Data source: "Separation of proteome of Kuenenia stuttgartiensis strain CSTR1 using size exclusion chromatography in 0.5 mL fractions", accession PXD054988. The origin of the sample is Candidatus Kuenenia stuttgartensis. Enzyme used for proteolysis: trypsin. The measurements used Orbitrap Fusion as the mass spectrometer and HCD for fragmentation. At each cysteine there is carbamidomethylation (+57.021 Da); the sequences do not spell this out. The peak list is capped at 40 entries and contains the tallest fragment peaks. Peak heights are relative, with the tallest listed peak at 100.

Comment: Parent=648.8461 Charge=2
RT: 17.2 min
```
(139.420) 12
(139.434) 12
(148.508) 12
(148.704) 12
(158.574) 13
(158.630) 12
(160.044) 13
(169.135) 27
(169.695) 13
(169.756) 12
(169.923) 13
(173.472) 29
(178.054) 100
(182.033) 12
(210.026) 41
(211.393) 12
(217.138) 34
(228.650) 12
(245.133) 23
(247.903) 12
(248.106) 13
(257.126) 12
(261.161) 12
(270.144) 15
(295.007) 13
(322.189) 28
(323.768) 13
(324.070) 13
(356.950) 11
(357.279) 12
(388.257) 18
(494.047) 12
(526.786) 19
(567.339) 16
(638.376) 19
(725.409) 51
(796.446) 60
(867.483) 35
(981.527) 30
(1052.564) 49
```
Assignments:
m/z 567.339: y5
m/z 638.376: y6
m/z 725.409: y7
m/z 796.446: y8
m/z 867.483: y9
m/z 981.527: y10
m/z 1052.564: y11
m/z 526.786: y11++
m/z 245.133: b2
m/z 217.138: a2
m/z 257.126: int ANA
Leading candidate: LMANAASAHAAIR
Probability: 99%
Calculated mass: 1295.6768 Da
Precursor error: +0.6 ppm
Intensity explained: 40%
Bonds covered: 7 of 12
From protein: 3-oxoacyl-[acyl-carrier-protein] synthase 2 (fabF, Q1PYH6)
Taxon: Kuenenia stuttgartiensis
Observed mass: 1295.678 Da
Order taken from the database: L1-M2, H9-R13